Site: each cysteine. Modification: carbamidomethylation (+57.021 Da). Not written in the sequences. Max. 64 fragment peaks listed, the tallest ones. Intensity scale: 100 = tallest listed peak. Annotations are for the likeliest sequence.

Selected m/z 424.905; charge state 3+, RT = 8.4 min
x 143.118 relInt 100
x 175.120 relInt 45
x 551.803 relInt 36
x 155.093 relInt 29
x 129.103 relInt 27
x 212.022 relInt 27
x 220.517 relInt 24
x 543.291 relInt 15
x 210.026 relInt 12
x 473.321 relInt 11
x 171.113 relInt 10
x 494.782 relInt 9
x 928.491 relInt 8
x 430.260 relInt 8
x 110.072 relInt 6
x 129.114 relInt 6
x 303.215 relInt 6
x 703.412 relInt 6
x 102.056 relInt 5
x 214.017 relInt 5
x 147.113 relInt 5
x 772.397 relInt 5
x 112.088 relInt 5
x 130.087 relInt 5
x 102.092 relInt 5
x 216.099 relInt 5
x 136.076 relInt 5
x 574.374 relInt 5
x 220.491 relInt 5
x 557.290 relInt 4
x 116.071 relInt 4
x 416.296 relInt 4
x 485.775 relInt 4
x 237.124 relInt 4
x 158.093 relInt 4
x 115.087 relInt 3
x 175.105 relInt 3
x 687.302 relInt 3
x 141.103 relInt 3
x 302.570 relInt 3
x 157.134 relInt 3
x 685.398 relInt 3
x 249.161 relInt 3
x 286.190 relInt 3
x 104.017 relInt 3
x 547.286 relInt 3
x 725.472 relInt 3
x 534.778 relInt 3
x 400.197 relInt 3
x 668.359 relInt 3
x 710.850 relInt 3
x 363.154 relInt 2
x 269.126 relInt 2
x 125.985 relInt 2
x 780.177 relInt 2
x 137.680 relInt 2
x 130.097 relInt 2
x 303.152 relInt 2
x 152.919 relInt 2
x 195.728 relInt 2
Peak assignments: 175.120 = y1 +R; 303.215 = y2 +K; 416.296 = y3 +I; 473.321 = y4 +G; 574.374 = y5 +T; 703.412 = y6 +E; 430.260 = y7²⁺ +R; 494.782 = y8²⁺ +E; 551.803 = y9²⁺ +N; 171.113 = b2 +GL; 158.093 = y1-NH3; 286.190 = y2-NH3; 685.398 = y6-H2O; 485.775 = y8-H2O²⁺; 543.291 = y9-NH3²⁺; 143.118 = a2; 400.197 = internal NER; 102.056 = imm E; 112.088 = imm R-NH3; 129.114 = imm R
Best hit: GLNERETGIKR (prob. 99%)
Elemental formula: C52H93N19O18 | Monoisotopic mass: 1271.6946 Da | Intensity explained: 54% | Backbone bonds with an ion: 9 of 10 | Protein: Elongation factor 3A (YEF3, P16521) | Protein positions: 254-264 | Organism: Saccharomyces cerevisiae

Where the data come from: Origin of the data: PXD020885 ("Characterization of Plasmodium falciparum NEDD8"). The biological material was derived from Saccharomyces cerevisiae. Sample details: strain: BY4741; material: anti-HA immunoprecipitate of cell lysate; genotype: rub1 deletion expressing HA-tagged yeast Rub1; treatment: anti-HA immunoprecipitation; medium: YPD; extract: in-gel tryptic digest. Peptides were produced with trypsin as the protease. Acquisition: HCD on Q Exactive HF.